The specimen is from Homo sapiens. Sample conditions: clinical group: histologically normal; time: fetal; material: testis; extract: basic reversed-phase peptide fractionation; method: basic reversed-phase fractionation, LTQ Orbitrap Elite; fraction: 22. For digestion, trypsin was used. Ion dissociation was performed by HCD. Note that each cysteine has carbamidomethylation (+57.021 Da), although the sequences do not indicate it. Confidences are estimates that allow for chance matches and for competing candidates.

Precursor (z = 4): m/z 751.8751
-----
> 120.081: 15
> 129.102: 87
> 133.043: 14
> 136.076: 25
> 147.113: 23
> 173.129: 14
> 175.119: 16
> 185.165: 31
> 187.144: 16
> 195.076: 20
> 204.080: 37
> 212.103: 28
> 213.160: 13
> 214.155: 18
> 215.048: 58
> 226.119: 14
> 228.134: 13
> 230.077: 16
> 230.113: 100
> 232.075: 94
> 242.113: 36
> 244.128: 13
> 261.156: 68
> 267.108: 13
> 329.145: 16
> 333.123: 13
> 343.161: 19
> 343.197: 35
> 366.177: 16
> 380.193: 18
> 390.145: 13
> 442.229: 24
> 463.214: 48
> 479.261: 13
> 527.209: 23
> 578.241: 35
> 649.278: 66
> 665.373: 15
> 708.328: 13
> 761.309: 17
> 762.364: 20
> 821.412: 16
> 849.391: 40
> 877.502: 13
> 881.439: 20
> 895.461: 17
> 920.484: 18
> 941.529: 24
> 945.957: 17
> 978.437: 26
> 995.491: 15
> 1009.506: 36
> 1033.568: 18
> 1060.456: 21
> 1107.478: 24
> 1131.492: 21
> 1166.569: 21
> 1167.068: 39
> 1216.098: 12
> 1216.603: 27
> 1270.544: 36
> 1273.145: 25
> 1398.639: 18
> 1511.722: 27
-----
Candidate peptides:
#1 ACTQLVDNLVEHILKYEESLADSDNK (high)
Molecular formula: C128H206N34O47S
Calculated monoisotopic mass: 3003.4495 Da
Cleavages seen: 19 of 25
Organism: Homo sapiens
Precursor neutral mass: 3003.471 Da
Residues whose order the peaks leave open: A1-C2, Q4-L5, D7-L9, H12-I13, S23-D24
Fragment ions:
-----
> 120.081: 15 "?"
> 129.102: 87 "y1-H2O"
> 133.043: 14 "imm C(cam)"
> 136.076: 25 "imm Y"
> 147.113: 23 "y1"
> 173.129: 14 "?"
> 175.119: 16 "?"
> 185.165: 31 "LV-CO internal"
> 187.144: 16 "?"
> 195.076: 20 "?"
> 204.080: 37 "a2"
> 212.103: 28 "TQ-H2O internal"
> 213.160: 13 "LV internal"
> 214.155: 18 "?"
> 215.048: 58 "?"
> 226.119: 14 "?"
> 228.134: 13 "NL internal"
> 230.077: 16 "DN internal"
> 230.113: 100 "TQ internal"
> 232.075: 94 "b2"
> 242.113: 36 "?"
> 244.128: 13 "y2-NH3"
> 261.156: 68 "y2"
> 267.108: 13 "EH internal"
> 329.145: 16 "VDN internal"
> 333.123: 13 "b3"
> 343.161: 19 "DNL internal"
> 343.197: 35 "TQL internal"
> 366.177: 16 "VEH internal"
> 380.193: 18 "EHI internal"
> 390.145: 13 "CTQ internal"
> 442.229: 24 "LVDN internal"
> 463.214: 48 "y4"
> 479.261: 13 "LVEH internal"
> 527.209: 23 "?"
> 578.241: 35 "y5"
> 649.278: 66 "y6"
> 665.373: 15 "?"
> 708.328: 13 "?"
> 761.309: 17 "?"
> 762.364: 20 "y7"
> 821.412: 16 "?"
> 849.391: 40 "y8"
> 877.502: 13 "?"
> 881.439: 20 "y15^2+"
> 895.461: 17 "?"
> 920.484: 18 "?"
> 941.529: 24 "?"
> 945.957: 17 "y16^2+"
> 978.437: 26 "y9"
> 995.491: 15 "y17^2+"
> 1009.506: 36 "?"
> 1033.568: 18 "?"
> 1060.456: 21 "?"
> 1107.478: 24 "y10"
> 1131.492: 21 "?"
> 1166.569: 21 "y20^2+"
> 1167.068: 39 "y20^2+ iso1"
> 1216.098: 12 "y21^2+"
> 1216.603: 27 "y21^2+ iso1"
> 1270.544: 36 "y11"
> 1273.145: 25 "?"
> 1398.639: 18 "y12"
> 1511.722: 27 "y13"
-----